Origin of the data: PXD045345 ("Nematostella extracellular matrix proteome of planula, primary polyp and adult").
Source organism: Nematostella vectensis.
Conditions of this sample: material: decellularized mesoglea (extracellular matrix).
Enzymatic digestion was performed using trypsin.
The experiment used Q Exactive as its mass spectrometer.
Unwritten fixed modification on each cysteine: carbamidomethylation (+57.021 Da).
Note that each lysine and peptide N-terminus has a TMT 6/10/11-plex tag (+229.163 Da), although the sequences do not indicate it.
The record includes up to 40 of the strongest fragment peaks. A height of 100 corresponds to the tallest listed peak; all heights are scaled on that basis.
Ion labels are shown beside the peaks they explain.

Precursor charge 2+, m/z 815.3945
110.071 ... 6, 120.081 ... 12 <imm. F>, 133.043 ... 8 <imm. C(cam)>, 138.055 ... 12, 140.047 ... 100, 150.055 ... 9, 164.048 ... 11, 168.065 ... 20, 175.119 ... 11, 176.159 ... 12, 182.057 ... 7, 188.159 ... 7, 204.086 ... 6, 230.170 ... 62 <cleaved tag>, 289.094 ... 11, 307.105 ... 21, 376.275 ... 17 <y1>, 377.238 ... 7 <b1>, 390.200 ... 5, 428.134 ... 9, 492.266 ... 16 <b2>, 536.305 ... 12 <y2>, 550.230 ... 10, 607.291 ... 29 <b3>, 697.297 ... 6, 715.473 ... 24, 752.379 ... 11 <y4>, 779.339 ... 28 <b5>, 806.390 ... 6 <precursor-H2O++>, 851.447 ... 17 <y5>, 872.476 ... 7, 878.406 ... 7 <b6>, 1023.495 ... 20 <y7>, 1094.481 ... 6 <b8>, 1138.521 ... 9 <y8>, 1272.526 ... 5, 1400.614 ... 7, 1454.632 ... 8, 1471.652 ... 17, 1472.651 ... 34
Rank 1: FDDGDVSECK - confident
Modified residues: only the fixed ones | Molecular formula: C63[13C]8H110N14[15N]2O25S | Calculated monoisotopic mass: 1628.7758 Da | Error: -0.8 ppm | Bonds covered: 7 of 9 | Protein: ubiquitinyl hydrolase 1 (NEMVEDRAFT_v1g172156, A7SMM5) | Position in protein: 1913-1922 | Taxon: Nematostella vectensis | Measured neutral mass: 1628.774 Da | Residues the ladder does not order: G4-D5, S7-E8